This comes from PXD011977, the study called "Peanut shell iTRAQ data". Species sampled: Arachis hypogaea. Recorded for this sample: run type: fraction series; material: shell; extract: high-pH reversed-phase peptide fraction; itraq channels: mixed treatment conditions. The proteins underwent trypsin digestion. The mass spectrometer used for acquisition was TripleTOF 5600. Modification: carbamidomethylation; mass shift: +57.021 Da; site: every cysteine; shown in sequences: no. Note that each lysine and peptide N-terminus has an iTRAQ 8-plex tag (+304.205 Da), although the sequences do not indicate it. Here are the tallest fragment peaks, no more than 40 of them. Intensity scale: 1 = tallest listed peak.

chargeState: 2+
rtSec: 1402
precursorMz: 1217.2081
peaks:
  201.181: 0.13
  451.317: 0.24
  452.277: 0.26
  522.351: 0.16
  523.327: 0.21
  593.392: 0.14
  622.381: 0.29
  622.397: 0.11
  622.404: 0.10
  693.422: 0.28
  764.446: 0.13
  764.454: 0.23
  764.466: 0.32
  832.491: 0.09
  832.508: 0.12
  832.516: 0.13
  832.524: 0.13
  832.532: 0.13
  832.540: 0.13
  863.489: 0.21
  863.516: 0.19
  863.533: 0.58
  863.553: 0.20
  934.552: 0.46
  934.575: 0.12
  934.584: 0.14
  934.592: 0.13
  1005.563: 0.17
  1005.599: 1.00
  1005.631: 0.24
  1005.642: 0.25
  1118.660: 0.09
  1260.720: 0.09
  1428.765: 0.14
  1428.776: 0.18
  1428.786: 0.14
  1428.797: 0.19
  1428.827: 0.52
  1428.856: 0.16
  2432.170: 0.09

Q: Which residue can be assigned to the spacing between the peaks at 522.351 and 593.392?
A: Gap of 71.041 observed, consistent with residue mass 71.037 for alanine (A).

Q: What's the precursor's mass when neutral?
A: Neutral mass: 2432.402 Da; formula: (m/z − 1.00728) × 2.

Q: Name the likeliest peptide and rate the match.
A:
- FAVAAVAAPAAATGGAPAAAAK (very high, 99%)

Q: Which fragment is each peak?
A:
- y1+, 451.317
- b1+, 452.277
- y2+, 522.351
- b2+, 523.327
- y3+, 593.392
- b3+, 622.381
- b4+, 693.422
- b5+, 764.466
- y6+, 832.516
- b6+, 863.533
- b7+, 934.575
- b8+, 1005.599
- y10+, 1118.660
- y12+, 1260.720
- y14+, 1428.797

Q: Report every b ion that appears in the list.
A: b1, b2, b3, b4, b5, b6, b7 and b8.

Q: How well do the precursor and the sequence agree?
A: A theoretical m/z of 1217.2073 puts the error at +0.6 ppm.

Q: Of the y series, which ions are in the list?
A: y1, y2, y3, y6, y10, y12 and y14.

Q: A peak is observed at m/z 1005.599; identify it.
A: The annotation at m/z 1005.599 is b8+, which stands for the first 8 residues (FAVAAVAA), charge 1+.